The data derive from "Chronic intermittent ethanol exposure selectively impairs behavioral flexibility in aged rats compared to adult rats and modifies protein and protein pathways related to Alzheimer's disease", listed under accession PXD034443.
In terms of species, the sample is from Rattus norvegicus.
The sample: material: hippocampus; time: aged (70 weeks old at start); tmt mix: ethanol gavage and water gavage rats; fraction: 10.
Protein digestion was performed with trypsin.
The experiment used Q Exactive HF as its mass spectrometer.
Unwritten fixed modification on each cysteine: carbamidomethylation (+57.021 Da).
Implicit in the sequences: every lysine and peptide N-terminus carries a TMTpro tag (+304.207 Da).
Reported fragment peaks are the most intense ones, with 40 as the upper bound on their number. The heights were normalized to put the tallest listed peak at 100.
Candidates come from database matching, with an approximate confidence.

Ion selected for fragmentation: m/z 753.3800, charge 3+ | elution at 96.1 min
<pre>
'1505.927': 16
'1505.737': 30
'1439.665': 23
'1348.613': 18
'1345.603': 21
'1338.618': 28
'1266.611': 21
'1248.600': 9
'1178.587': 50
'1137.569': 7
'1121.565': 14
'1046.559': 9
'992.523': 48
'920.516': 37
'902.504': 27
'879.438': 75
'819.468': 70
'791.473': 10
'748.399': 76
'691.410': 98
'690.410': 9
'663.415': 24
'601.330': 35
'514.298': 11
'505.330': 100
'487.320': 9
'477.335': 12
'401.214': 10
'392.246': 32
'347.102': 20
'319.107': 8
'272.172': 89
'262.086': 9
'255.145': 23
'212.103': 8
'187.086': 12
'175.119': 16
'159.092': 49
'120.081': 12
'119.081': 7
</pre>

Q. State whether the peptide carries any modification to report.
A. No, nothing to report.

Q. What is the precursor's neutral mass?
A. First m/z − 1.00728, then × 3: 2257.118 Da.

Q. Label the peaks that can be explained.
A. imm(F) at 120.081, imm(W) at 159.092, y(1) at 175.119, y(2)-17 at 255.145, int. TC at 262.086, y(2) at 272.172, int. TCG at 319.107, int. CGE at 347.102, b(1) at 392.246, y(3) at 401.214, a(2) at 477.335, b(2)-18 at 487.320, b(2) at 505.330, y(4) at 514.298, y(5) at 601.330, a(3) at 663.415, b(3) at 691.410, y(6) at 748.399, a(4) at 791.473, b(4) at 819.468, y(7) at 879.438, b(5)-18 at 902.504, b(5) at 920.516, y(8) at 992.523, y(9) at 1121.565, b(7) at 1137.569, y(10) at 1178.587, b(8)-18 at 1248.600, b(8) at 1266.611, y(11) at 1338.618, y(12) at 1439.665

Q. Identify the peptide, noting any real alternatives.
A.
#1 SLWQTCGELMFSLEPR, probability 99%

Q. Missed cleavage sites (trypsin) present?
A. None present.